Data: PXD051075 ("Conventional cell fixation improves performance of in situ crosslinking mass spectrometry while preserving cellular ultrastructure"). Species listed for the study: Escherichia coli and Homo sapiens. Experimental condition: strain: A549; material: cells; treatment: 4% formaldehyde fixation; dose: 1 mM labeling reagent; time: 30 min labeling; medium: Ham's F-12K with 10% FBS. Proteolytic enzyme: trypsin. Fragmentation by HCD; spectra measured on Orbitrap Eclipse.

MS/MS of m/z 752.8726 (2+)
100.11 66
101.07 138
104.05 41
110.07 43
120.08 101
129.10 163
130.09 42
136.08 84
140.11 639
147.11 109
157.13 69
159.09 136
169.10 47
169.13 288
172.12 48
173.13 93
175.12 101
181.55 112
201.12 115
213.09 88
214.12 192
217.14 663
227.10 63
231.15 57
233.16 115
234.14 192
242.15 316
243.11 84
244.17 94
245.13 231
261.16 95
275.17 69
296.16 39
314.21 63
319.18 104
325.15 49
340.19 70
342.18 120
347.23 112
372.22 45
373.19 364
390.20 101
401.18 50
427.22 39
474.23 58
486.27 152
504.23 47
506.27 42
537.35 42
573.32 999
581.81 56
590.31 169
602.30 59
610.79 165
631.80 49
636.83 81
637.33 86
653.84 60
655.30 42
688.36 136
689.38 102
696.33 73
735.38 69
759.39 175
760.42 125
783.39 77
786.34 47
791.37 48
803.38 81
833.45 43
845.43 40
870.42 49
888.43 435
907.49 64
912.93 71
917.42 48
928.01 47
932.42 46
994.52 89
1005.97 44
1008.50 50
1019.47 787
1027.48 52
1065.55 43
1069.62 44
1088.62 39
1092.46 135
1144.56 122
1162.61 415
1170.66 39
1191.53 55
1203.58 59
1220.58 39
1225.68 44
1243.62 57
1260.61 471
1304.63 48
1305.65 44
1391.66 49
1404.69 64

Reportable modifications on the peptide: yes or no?
The answer is yes: propionylation on K4.

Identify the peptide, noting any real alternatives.
1) IMGK(prop)MEADPELSK, probability 0.90

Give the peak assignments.
147.11 y1
234.14 y2
347.23 y3
573.32 y5
688.36 y6
759.39 y7
888.43 y8
1019.47 y9
1203.58 y10
602.30 y10^2
1260.61 y11
1391.66 y12
696.33 y12^2
245.13 b2
486.27 b4
932.42 b8
129.10 y1-18
130.09 y1-17
870.42 y8-18
217.14 a2
340.19 int PEL
373.19 int MGK(prop)
427.22 int PELS
504.23 int MGK(prop)M
104.05 Imm-M

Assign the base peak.
m/z 573.32 is y5: the last 5 residues (PELSK), charge 1+.

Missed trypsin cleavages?
The peptide contains none.